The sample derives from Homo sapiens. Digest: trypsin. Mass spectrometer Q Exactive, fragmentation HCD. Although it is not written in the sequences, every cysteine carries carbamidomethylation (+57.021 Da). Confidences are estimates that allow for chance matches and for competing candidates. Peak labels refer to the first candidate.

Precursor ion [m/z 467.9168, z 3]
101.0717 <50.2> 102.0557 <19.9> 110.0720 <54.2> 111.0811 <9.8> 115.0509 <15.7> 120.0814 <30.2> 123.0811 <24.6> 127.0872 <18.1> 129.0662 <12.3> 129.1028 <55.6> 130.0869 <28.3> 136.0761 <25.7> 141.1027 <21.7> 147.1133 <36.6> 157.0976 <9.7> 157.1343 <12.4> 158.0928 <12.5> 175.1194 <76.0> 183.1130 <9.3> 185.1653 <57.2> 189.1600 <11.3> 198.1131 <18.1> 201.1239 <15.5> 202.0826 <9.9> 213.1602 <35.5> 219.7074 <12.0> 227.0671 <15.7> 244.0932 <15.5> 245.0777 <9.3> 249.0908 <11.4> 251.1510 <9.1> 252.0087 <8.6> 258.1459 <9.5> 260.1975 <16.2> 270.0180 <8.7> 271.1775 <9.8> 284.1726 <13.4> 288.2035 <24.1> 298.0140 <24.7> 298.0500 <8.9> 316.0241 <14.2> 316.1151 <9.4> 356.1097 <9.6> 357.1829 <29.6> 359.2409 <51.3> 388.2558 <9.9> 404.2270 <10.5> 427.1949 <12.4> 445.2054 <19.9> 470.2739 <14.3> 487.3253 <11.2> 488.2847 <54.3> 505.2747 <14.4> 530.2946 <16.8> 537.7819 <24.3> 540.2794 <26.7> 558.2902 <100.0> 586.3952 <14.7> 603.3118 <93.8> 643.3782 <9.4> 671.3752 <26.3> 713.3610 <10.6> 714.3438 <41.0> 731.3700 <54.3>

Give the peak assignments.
{"101.0717": "imm. Q", "102.0557": "imm. E", "158.0928": "y(1)-NH3", "175.1194": "y(1)", "227.0671": "int(DE-H2O)", "244.0932": "int(QD)", "245.0777": "int(DE)", "271.1775": "y(2)-NH3", "288.2035": "y(2)", "316.1151": "int(DEA)", "357.1829": "y(6)-H2O 2+", "359.2409": "y(3)", "427.1949": "b(3)-H2O", "445.2054": "b(3)", "470.2739": "y(4)-H2O", "488.2847": "y(4)", "530.2946": "a(4)", "540.2794": "b(4)-H2O", "558.2902": "b(4)", "603.3118": "y(5)", "643.3782": "a(5)", "671.3752": "b(5)", "713.3610": "y(6)-H2O", "714.3438": "y(6)-NH3", "731.3700": "y(6)"}

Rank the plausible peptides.
- K(+114.04)SDLIQDEALR [0.99]